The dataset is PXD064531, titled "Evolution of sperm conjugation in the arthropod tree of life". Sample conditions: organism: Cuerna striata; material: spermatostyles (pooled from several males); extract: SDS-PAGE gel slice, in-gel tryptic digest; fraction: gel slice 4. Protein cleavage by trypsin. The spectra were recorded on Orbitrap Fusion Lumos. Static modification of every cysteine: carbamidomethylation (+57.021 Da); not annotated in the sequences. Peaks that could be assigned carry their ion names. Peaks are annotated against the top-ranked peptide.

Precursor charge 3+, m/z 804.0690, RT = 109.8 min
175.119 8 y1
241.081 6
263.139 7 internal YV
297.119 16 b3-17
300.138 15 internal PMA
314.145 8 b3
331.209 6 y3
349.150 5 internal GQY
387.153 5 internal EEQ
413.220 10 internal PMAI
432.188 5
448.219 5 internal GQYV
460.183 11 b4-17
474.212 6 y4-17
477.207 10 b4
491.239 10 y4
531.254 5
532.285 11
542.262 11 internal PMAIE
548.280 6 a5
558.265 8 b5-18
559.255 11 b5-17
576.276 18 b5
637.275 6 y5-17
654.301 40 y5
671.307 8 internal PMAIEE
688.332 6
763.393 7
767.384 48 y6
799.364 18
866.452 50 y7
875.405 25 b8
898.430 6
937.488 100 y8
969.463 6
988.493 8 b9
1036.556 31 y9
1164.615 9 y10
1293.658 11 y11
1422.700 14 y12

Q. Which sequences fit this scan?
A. QGQYVPMAIEEQVAVIYCGVR
Probability correct: 99%

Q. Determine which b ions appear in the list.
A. b3, b4, b5, b8 and b9.

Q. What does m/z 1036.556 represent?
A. m/z 1036.556 is y9: the last 9 residues (VAVIYCGVR), charge 1+.